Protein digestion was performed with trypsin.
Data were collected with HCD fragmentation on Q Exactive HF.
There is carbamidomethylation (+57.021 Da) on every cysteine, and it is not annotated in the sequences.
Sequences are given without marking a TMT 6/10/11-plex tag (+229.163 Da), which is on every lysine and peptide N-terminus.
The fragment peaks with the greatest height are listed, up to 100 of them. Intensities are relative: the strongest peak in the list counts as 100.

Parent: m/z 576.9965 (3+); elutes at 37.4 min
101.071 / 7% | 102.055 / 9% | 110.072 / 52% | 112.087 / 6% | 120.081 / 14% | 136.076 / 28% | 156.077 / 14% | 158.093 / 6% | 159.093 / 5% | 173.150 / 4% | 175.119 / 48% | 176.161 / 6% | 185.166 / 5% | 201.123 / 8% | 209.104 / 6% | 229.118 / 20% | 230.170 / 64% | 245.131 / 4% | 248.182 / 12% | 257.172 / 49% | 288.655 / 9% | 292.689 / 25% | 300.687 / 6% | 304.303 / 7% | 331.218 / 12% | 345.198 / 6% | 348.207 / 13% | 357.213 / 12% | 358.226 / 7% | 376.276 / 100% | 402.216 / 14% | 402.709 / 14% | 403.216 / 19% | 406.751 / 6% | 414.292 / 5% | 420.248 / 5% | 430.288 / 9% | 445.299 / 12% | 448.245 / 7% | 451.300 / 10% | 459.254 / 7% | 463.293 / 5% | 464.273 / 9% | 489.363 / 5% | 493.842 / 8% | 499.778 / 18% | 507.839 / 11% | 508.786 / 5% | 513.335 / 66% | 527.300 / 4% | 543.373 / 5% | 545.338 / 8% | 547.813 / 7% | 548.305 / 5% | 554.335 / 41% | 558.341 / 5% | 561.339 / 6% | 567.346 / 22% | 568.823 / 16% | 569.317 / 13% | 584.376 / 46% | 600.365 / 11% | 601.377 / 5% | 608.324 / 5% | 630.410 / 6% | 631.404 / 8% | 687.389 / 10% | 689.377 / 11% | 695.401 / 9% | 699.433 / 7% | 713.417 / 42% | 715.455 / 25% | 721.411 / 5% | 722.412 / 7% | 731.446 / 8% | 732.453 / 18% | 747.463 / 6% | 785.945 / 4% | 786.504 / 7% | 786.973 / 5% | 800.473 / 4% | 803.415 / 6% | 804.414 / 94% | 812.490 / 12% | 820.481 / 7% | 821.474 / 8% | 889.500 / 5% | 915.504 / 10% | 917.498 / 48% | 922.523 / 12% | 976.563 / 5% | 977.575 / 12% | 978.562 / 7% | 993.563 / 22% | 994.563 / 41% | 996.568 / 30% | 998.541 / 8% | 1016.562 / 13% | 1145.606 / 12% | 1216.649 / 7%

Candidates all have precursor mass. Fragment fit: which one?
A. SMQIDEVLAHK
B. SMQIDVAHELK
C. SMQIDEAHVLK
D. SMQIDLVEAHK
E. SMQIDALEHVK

D, namely SMQIDLVEAHK.

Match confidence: near certain
Peak identities: immonium Q at 101.07; immonium E at 102.06; immonium H at 110.07; internal ID-CO at 201.12; internal AH at 209.10; internal ID at 229.12; cleaved tag at 230.17; y2++ at 257.17; y3++ at 292.69; y4-H2O++ at 348.21; y4++ at 357.21; y1 at 376.28; y5++ at 406.75; a2 at 420.25; b2 at 448.25; y6++ at 463.29; y2 at 513.34; a3 at 548.31; y3-NH3 at 567.35; y8-NH3++ at 568.82; y3 at 584.38; b4 at 689.38; y4-H2O at 695.40; y4 at 713.42; b5 at 804.41; y5 at 812.49; a6 at 889.50; b6 at 917.50; b7-H2O at 998.54; b7 at 1016.56; b8 at 1145.61; b9 at 1216.65